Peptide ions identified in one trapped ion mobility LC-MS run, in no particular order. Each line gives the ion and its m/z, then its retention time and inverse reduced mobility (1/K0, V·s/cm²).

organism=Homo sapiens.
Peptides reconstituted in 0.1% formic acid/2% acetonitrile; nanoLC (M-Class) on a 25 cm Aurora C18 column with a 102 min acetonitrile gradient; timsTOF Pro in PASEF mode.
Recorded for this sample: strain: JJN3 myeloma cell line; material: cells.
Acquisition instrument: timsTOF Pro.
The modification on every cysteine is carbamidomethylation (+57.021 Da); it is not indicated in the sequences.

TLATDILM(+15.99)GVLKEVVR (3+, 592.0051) RT 113.6 min; 1/K0 = 0.867
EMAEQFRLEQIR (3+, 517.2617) RT 67.6 min; 1/K0 = 0.803
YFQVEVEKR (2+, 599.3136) RT 45.9 min; 1/K0 = 0.908
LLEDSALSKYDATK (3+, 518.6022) RT 60.8 min; 1/K0 = 0.793
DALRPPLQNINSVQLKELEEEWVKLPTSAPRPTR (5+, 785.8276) RT 101.1 min; 1/K0 = 1.002
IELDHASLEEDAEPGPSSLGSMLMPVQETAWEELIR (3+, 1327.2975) RT 113.2 min; 1/K0 = 1.190
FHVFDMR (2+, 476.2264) RT 59.2 min; 1/K0 = 0.819
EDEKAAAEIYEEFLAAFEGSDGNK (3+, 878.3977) RT 111.9 min; 1/K0 = 1.079
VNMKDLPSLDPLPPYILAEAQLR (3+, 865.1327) RT 107.8 min; 1/K0 = 0.969
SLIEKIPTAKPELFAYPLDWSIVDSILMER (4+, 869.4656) RT 115.1 min; 1/K0 = 1.085
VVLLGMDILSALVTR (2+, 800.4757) RT 117.4 min; 1/K0 = 1.058
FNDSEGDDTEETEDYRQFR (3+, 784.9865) RT 58.9 min; 1/K0 = 0.939
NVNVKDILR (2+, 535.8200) RT 54.9 min; 1/K0 = 0.874
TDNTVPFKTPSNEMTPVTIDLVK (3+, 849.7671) RT 92.4 min; 1/K0 = 0.944
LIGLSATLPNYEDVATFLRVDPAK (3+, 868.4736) RT 109.9 min; 1/K0 = 0.998
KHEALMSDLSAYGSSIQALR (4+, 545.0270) RT 86.5 min; 1/K0 = 0.861
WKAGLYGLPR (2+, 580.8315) RT 64.3 min; 1/K0 = 0.889
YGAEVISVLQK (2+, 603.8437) RT 73.6 min; 1/K0 = 0.893
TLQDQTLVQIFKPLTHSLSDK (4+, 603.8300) RT 98.5 min; 1/K0 = 0.864
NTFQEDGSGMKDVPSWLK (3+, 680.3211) RT 83.0 min; 1/K0 = 0.846
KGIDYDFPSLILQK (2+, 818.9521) RT 93.1 min; 1/K0 = 1.062
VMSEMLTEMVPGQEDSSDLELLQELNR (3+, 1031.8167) RT 109.8 min; 1/K0 = 1.148